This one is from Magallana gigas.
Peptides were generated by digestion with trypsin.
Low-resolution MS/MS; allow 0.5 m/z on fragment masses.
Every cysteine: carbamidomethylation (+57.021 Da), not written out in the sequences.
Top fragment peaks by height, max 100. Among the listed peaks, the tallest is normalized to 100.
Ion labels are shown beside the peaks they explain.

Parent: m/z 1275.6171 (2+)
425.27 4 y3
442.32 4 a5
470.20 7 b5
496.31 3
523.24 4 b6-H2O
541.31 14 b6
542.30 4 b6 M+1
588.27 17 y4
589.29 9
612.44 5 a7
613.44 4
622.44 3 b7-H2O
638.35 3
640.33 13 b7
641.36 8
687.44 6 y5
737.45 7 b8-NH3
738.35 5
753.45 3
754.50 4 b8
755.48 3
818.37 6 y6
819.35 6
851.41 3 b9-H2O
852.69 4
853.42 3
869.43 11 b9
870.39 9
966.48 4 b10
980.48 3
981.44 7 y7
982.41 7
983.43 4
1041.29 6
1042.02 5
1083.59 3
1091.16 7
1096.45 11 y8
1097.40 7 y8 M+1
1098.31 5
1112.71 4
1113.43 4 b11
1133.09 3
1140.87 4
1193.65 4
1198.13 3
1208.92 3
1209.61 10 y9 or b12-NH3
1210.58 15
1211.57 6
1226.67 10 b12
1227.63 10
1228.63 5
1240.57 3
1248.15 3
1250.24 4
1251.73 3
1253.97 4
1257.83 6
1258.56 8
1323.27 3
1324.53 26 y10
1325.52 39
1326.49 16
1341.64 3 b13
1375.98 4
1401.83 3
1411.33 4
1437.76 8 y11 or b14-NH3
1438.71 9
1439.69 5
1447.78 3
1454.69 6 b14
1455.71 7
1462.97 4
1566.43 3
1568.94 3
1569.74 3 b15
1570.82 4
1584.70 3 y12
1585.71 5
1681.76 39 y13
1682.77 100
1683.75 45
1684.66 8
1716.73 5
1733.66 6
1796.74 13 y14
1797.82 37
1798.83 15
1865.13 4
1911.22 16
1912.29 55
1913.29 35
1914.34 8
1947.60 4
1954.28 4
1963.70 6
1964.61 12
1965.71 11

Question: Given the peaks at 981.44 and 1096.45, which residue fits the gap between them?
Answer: The step is 115.01; aspartate (D) has residue mass 115.03 and matches it.

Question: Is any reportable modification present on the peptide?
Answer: The answer is no.

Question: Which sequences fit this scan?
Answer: GVDVVAVNDPFIDLDYMVYMFK
Conf.: 0.99
Could also be: none in contention

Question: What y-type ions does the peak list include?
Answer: y3, y4, y5, y6, y7, y8, y10, y12, y13 and y14.

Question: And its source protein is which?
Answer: Glyceraldehyde-3-phosphate dehydrogenase (CGI_10010974, K1Q350), residues 25 to 46 (other genes whose proteins hold it: 3).

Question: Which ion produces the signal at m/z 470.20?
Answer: At m/z 470.20: b5, corresponding to the first 5 residues (GVDVV), charge 1+.

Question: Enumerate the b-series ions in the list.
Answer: b5, b6, b7, b8, b9, b10, b11, b12, b13, b14 and b15.